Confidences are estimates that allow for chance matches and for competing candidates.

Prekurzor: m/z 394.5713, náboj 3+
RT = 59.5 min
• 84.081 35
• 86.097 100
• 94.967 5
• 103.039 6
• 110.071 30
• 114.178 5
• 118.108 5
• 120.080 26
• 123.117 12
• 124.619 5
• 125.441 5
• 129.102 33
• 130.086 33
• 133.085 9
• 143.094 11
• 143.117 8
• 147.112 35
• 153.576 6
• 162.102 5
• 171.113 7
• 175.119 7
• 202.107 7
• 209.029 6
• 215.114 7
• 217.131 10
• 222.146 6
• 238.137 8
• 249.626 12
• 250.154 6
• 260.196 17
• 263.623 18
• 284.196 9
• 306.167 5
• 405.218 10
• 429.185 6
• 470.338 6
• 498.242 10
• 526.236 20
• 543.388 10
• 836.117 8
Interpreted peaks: 147.112: y1 +K; 260.196: y2 +L; 543.388: y5 +IGL; 526.236: b5; 263.623: b5^2+; 405.218: b8^2+ +LIG; 129.102: y1-H2O; 130.086: y1-NH3; 217.131: a2; 498.242: a5; 143.117: int. IG-CO; 171.113: int. IG; 284.196: int. LIG; 429.185: int. FSGH; 84.081: immonium K-NH3; 86.097: immonium L/I; 110.071: immonium H; 120.080: immonium F
Interpretation: PFSGHLIGLLK
Confidence: 99%
Modified residues: none | Elemental formula: C57H92N14O13 | Calculated mass: 1180.6968 Da | Precursor mass error: -4.0 ppm | Backbone bonds with an ion: 5 of 10 | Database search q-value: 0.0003 | Taxon: Nitrospira moscoviensis | Order taken from the database: P1-H5, I7-G8

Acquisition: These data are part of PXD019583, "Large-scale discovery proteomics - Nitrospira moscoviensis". The sample was prepared from Nitrospira moscoviensis. Sample details: run type: fraction series; strain: M-1; genome: NZ_CP011801.1; material: cells; medium: NOB mineral salts medium with nitrite; setting: membrane bioreactor, steady state; extract: soluble protein fraction, high pH reversed-phase fractionated; fraction: high pH fraction 8. Cleavage enzyme: trypsin. The spectra were recorded on Q Exactive.